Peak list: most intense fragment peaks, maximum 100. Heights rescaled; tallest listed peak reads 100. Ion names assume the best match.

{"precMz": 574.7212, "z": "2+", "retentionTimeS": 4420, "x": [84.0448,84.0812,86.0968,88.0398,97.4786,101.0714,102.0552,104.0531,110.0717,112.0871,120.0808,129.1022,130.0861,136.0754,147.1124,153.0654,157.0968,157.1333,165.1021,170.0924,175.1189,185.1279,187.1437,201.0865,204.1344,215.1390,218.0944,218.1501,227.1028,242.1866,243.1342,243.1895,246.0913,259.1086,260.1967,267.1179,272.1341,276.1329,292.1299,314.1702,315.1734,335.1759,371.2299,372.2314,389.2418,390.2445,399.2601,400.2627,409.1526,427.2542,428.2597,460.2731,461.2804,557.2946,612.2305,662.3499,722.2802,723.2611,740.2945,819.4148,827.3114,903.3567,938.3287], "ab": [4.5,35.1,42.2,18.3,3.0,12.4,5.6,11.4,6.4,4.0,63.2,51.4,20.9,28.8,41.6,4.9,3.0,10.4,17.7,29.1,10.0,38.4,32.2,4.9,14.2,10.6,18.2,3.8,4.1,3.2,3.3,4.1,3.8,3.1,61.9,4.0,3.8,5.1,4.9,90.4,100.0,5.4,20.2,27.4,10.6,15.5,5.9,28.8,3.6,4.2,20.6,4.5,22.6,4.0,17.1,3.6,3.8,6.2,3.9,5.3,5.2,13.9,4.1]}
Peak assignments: 129.1022 is y1-H2O, 147.1124 is y1, 84.0812 is immonium K-NH3, 136.0754 is immonium Y, 130.0861 is y1-NH3, 218.0944 is a2, 612.2305 is y5, 204.1344 is y2, 903.3567 is y7, 101.0714 is immonium Q, 104.0531 is immonium M, 723.2611 is y6-NH3, 335.1759 is y3, 84.0448 is immonium Q-NH3, 740.2945 is y6, 246.0913 is b2, 409.1526 is b3
Best match: NMYQC[Methylthio]QMGK
Probability correct: 0.99
Modifications: methylthio (MMTS) blocking on C5
Elemental formula: C45H73N13O14S4
Theoretical neutral mass: 1147.4283 Da
Error: -0.4 ppm
Matched intensity: 27%
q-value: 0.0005
From protein: DNA-directed RNA polymerase I subunit RPA135 (RPA135, P22138)
Organism: Saccharomyces cerevisiae
Residues the ladder does not order: N1-M2, C5-Q6

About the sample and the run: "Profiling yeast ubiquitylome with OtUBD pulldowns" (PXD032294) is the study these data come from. The specimen is from Saccharomyces cerevisiae. The sample: material: whole cell lysate, affinity pulldown eluate; medium: YPD; time: mid-exponential phase. Digestion enzyme: trypsin. Source instrument: Q Exactive.